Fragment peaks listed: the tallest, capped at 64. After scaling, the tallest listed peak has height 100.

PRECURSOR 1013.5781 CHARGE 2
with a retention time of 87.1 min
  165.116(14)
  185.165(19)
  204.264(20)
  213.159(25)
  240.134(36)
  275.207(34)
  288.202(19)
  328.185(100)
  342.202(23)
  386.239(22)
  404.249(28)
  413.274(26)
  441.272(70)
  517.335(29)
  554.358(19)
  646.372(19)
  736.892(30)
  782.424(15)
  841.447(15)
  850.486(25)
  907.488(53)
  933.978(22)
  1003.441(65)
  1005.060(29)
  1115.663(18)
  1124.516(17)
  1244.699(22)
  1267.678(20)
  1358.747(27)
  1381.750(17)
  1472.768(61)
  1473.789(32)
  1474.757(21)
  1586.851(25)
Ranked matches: {"VIDLINNEKEVLEIEKK": 0.99}
Modified residues: none | Calculated monoisotopic mass: 2025.1358 Da | Mass error: +2.9 ppm | Share of listed intensity explained: 66% | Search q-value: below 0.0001 | Protein: Lon protease (lon, A0ABM5LZH6) | Order not shown by the fragments: V1-I2, K9-V11
Assigned peaks: [(275.21, "y2"), (404.25, "y3"), (517.34, "y4"), (646.37, "y5"), (1115.66, "y9"), (1244.70, "y10"), (1358.75, "y11"), (1472.77, "y12"), (736.89, "y12(2+)"), (907.49, "y15(2+)"), (213.16, "b2"), (328.19, "b3"), (441.27, "b4"), (554.36, "b5"), (1267.68, "b11"), (386.24, "y3-18"), (185.17, "a2"), (413.27, "a4"), (1005.06, "precursor-17(2+)"), (342.20, "IDL internal")]

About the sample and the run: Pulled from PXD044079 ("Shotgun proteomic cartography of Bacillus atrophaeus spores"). Sample: Bacillus atrophaeus ATCC 9372. Experimental condition: strain: ATCC 9372; material: spores; extract: SDS-PAGE single band, trypsin digest. Digestion: trypsin. The data come from Q Exactive HF.